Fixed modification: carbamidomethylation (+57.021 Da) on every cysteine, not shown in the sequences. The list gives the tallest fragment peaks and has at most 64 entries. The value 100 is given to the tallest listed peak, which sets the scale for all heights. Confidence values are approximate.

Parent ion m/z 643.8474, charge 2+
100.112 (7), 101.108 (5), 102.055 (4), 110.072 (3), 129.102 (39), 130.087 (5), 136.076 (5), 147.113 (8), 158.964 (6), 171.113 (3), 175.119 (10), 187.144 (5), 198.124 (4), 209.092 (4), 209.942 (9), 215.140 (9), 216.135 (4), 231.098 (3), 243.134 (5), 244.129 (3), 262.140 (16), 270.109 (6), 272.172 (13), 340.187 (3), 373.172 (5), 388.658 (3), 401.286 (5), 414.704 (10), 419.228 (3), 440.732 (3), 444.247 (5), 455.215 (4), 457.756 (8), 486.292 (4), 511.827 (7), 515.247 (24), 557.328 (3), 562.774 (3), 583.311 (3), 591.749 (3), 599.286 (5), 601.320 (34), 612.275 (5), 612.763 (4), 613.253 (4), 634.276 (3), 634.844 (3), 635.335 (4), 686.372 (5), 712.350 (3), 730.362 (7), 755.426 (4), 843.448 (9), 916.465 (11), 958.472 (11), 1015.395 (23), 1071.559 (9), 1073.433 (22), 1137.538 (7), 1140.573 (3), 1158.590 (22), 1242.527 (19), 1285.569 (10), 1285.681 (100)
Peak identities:
101.11,a1
102.06,E immonium
129.10,y1-H2O
130.09,y1-NH3
147.11,y1
198.12,b2-H2O
216.14,b2
244.13,y2-H2O
262.14,y2
340.19,IEP internal
373.17,y3-H2O
444.25,b4
455.22,DIEP internal
557.33,b5
583.31,y5-H2O
601.32,y5
634.84,parent-H2O^2
635.34,parent-NH3^2
686.37,b6
712.35,y6-H2O
730.36,y6
843.45,y7
958.47,y8
1071.56,y9
1140.57,b10
1158.59,y10
Peptide: KSIDIEPLEDK (0.99)
Modified residues: none; Molecular formula: C56H95N13O21; Explained intensity: 37%; Cleavages seen: 8 of 10; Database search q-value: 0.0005; Source protein: Uncharacterized protein (NCAV_1579, A0A2K5AT13); Position in protein: 83-93; Species: Candidatus Nitrosocaldus; Neutral mass: 1285.680 Da; Stretches of unproven order: P7-E9

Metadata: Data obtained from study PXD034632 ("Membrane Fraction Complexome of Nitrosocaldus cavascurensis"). The sample was prepared from Candidatus Nitrosocaldus cavascurensis. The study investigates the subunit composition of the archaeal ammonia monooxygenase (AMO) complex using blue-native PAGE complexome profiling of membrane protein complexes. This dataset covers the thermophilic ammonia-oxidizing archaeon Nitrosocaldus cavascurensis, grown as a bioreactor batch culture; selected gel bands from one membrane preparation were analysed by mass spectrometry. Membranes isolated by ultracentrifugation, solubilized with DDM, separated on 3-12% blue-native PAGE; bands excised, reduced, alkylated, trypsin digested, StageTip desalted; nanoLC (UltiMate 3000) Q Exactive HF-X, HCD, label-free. Conditions of this sample: material: cell membrane fraction; medium: freshwater medium with 1 mM ammonium chloride and 1 mM pyruvate; setting: bioreactor batch culture at 68 °C, pH 7.0; extract: n-dodecyl-beta-D-maltoside solubilized membrane proteins, blue-native PAGE gel bands. The proteins underwent trypsin digestion. Note that fragments of known charge are reported as if singly charged.